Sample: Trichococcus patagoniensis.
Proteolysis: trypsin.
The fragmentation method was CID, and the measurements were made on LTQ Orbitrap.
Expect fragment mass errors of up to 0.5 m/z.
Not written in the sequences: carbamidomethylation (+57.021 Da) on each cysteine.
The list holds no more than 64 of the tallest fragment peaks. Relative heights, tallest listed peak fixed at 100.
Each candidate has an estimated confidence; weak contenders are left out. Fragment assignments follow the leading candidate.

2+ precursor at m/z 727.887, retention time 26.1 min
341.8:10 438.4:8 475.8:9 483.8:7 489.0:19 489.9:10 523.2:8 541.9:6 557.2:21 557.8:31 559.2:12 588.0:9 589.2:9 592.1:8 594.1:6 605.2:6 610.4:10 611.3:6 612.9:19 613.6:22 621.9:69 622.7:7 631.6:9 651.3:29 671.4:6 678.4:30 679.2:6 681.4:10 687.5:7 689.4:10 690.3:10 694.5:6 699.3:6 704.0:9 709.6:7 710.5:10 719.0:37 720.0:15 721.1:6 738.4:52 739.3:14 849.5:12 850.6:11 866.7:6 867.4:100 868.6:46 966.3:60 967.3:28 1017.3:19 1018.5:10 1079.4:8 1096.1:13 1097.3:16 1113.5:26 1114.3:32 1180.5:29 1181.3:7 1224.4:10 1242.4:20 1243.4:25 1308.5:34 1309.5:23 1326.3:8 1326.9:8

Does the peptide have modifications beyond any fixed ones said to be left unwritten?
None.

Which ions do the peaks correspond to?
y4 (594.1), y5 (651.3), y6 (738.4), y7 (867.4), y8 (966.3), y8 2+ (483.8), y9 (1113.5), y9 2+ (557.2), y10 (1242.4), y10 2+ (621.9), y11 2+ (678.4), b4 (489.0), b9 (1017.3), b10 (1180.5), b11 (1308.5), y10-H2O (1224.4), y10-H2O 2+ (612.9), b6-H2O (699.3), p-H2O 2+ (719.0), y6 M+1 (739.3), y7 M+1 (868.6), y8 M+1 (967.3), b9 M+1 (1018.5), b10 M+1 (1181.3), b11 M+1 (1309.5)

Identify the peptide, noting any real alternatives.
VLEFVESGRYQK [firm, 99%]